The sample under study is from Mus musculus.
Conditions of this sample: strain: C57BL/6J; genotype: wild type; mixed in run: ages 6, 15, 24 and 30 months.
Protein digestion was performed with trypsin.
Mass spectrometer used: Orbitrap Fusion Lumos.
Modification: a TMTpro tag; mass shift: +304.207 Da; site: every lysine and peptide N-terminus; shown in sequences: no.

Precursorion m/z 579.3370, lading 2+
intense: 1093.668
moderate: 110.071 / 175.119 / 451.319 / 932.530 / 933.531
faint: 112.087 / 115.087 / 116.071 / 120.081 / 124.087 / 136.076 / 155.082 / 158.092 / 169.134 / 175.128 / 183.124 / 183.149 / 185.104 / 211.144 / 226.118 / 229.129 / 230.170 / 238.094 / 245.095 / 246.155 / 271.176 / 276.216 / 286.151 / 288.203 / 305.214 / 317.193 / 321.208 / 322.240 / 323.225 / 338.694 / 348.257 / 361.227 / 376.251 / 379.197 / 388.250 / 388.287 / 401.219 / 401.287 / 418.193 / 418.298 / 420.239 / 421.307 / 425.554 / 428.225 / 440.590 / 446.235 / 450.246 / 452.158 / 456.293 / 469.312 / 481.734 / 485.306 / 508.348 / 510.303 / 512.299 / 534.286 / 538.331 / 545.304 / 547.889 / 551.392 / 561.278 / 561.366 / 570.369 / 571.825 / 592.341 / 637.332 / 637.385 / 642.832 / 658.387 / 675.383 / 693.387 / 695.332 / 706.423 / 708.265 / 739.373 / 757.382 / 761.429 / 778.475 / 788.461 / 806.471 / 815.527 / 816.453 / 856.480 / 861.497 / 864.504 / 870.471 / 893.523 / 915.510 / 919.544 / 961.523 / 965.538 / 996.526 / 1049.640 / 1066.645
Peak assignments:
immonium R-NH3	112.087
immonium F	120.081
y1-NH3	158.092
y1	175.119
y2-NH3	271.176
y2	288.203
tag ion	305.214
y3	401.287
y4-NH3	485.306
b3-CH4SO	592.341
b4-CH4SO	693.387
y6	706.423
b4-H2O	739.373
b4	757.382
b5-CH4SO	806.471
b5	870.471
b6-H2O	965.538
Best hit: M[Oxidation]GFTILR, probability 90%
Modifications: oxidation on M1; Precursor error: -0.4 ppm; Matched intensity: 20%; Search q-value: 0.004; Organism: Mus musculus; Neutral mass: 1156.659 Da